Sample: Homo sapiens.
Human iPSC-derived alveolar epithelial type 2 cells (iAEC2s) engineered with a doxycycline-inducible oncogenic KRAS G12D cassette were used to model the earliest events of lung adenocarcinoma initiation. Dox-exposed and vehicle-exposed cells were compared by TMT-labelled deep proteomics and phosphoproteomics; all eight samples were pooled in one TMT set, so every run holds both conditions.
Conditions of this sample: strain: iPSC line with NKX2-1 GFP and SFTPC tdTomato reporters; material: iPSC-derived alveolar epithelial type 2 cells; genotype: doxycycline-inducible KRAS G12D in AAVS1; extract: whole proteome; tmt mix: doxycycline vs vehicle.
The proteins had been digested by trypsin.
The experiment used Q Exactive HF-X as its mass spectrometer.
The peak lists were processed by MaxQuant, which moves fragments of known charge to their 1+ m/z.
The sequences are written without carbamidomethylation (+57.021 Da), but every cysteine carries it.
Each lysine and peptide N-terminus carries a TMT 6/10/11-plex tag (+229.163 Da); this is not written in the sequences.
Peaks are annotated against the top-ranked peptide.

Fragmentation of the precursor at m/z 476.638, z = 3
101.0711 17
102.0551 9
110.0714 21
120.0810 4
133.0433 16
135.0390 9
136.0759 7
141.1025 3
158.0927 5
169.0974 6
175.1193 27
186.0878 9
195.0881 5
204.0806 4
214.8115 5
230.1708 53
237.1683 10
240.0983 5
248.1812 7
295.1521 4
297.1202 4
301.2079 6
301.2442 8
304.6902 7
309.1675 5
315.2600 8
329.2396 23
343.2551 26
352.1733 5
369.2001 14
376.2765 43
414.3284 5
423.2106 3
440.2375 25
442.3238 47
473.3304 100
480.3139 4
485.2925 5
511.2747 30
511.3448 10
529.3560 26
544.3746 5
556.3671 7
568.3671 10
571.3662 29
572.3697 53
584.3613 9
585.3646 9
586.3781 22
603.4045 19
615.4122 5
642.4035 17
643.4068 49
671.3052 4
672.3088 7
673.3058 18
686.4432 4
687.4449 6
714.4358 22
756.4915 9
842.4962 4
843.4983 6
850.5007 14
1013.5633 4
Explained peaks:
376.2765	y1 +K
473.3304	y2 +P
237.1683	y2^2
329.2396	b1 +V
442.3238	b2 +I
529.3560	b3 +S
586.3781	b4 +G
714.4358	b5 +Q
842.4962	b6 +Q
511.3448	b3-H2O
568.3671	b4-H2O
301.2442	a1
414.3284	a2
686.4432	a5
101.0711	imm. Q
230.1708	whole tag
Peptide: VISGQQLPK [99%]
Elemental formula: C59[13C]8H116N14[15N]2O17 | Bond coverage: 8 of 8 | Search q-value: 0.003 | Precursor neutral mass: 1426.892 Da